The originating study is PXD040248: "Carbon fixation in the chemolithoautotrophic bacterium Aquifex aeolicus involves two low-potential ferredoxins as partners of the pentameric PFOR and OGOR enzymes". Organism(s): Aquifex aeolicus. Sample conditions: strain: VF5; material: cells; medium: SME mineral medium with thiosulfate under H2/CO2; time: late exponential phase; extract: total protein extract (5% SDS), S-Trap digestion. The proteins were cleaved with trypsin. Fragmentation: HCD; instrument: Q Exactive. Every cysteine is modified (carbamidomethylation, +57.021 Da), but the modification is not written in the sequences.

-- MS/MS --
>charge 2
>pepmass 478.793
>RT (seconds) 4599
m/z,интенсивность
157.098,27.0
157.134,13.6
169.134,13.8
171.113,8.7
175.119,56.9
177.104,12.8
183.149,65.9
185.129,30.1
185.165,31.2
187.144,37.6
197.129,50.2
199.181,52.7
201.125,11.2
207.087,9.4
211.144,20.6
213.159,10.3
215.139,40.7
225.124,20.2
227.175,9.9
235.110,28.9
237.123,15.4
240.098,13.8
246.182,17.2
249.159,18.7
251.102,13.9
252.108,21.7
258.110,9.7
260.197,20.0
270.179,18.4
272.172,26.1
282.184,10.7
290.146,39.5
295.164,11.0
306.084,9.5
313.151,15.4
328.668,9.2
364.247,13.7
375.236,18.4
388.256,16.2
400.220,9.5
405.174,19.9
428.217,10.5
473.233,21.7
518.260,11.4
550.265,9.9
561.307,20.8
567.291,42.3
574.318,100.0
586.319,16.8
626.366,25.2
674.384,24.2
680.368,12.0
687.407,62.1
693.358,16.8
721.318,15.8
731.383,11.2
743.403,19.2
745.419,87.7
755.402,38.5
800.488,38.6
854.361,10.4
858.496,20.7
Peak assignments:
* 157.10 = b2
* 260.20 = y2
* 270.18 = b3
* 388.26 = y4
* 574.32 = y6
* 687.41 = y7
* 800.49 = y8
ID: GVLIGEGALK (confidence 99%)
Bonds covered: 5 of 9
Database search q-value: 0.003
Protein match: Thiol peroxidase (tpx, O66780)
Protein positions: 118-127
Neutral mass: 955.571 Da
Peptide ends: one end was not made by the enzyme
Order not shown by the fragments: G1-V2, G5-E6, G7-A8, L9-K10